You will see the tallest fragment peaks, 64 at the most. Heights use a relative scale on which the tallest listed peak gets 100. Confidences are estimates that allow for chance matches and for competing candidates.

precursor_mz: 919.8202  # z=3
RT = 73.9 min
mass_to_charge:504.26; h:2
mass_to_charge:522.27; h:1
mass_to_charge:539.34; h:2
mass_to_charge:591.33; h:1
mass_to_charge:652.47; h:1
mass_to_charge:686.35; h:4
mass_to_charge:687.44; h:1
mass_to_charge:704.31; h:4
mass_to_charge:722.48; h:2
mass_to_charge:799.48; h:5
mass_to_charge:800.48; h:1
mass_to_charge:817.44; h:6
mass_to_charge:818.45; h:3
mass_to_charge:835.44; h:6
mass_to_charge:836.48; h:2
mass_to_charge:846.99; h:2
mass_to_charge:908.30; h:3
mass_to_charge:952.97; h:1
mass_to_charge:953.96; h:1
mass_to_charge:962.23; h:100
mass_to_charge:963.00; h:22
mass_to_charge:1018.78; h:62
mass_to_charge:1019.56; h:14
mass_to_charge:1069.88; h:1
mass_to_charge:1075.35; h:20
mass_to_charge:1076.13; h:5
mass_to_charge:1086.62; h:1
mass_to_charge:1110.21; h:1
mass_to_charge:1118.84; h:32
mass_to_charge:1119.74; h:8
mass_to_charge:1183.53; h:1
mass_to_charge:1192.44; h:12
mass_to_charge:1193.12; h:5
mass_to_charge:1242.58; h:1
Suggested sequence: SDATFSILPTPVITIDKPNGSEIWR
Posterior probability: 0.90
Modifications: none
Formula: C125H197N31O39
Matched intensity: 73%
Order not fixed by the main ion series: S1-T4, P9-R25
Ion assignments: {"b7-18": 704.31, "b8-18": 817.44, "b8-18 13C": 818.45, "b8": 835.44, "y17^2": 962.23, "y18^2": 1018.78, "y19^2": 1075.35, "y20^2": 1118.84, "y21^2": 1192.44}

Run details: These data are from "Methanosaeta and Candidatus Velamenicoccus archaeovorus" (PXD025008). The peptides result from digestion with trypsin. Instrument: LTQ Orbitrap Velos; fragmentation: CID. MS2 resolution: low (0.5 m/z tolerance).